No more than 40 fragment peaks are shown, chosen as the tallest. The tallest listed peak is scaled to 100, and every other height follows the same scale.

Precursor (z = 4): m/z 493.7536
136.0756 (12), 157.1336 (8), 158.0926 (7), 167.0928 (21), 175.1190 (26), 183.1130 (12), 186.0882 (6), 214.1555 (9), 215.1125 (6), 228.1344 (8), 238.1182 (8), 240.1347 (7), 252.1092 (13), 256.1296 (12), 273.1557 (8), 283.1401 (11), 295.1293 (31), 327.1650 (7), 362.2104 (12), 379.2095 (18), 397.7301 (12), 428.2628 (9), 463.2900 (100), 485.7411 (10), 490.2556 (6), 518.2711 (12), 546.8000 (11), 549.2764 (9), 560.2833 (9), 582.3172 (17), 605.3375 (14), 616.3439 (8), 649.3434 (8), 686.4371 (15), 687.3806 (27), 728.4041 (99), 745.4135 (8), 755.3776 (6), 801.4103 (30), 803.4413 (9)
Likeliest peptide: LNVHGGAC(+57.02)ALGH(+57.02)PIGASGAR [tentative, 40%]
Neutral mass: 1970.985 Da
Fragment annotation:
158.0926,y1-NH3
175.1190,y1
186.0882,internal-GGA
228.1344,b2
252.1092,internal-HGG
490.2556,y10++
518.2711,y6
546.8000,y11++
549.2764,y17+++
582.3172,y12++
649.3434,b7
728.4041,y8

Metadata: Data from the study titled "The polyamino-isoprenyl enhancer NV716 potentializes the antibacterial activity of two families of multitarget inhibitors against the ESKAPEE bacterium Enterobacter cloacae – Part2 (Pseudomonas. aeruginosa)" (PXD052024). The analysed material came from Pseudomonas aeruginosa BWHPSA046. Sample details: strain: PAO1; material: total cell lysate; extract: streptavidin enrichment of desthiobiotin-clicked proteins. Digestion protease: trypsin. Instrument: Q Exactive Plus. Fragment m/z values are singly charged equivalents where a charge could be assigned, and as recorded otherwise.